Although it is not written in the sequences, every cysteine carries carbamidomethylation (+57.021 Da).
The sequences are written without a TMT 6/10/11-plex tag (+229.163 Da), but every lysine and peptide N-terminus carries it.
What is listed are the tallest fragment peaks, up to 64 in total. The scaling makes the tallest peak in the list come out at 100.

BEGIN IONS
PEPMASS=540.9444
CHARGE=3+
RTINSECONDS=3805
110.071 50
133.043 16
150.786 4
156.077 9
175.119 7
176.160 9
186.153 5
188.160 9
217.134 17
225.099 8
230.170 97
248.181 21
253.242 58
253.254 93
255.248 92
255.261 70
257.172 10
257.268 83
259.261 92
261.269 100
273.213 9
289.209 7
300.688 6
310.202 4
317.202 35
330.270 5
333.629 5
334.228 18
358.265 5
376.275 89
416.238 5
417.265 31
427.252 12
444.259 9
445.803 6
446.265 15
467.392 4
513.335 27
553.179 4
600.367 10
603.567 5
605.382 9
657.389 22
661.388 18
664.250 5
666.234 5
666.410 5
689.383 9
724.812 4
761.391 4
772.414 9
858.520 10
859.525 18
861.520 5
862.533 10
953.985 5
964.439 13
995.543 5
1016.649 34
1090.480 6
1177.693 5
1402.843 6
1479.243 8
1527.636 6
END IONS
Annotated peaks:
110.071 → H immonium
133.043 → C(cam) immonium
230.170 → intact tag
257.172 → y2++
289.209 → a1+
300.688 → y3++
317.202 → b1+
358.265 → y1-H2O+
376.275 → y1+
417.265 → a2+
427.252 → b2-H2O+
513.335 → y2+
600.367 → y3+
657.389 → y4+
661.388 → a4+
689.383 → b4+
772.414 → y5+
964.439 → b6+
1090.480 → b8-H2O+
Candidate: SQPFCDGSHK
Confidence: probable
Not ruled out: -
Mods: only the fixed ones
Calculated mass: 1619.8132 Da
Mass error: -1.1 ppm
Explained intensity: 34%
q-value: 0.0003
Organism: Mytilus galloprovincialis
Observed mass: 1619.811 Da

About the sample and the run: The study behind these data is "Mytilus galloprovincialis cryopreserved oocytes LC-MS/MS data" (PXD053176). The sample originates from Mytilus galloprovincialis. Sample conditions: material: oocytes; multiplexed conditions: seawater control, DMSO 1.5 M, ethylene glycol 1.5 M, each cryoprotectant with flash freezing or monitored slow freezing; fraction: 7. Enzymatic digestion was performed using trypsin. The mass spectrometer was LTQ Orbitrap Elite.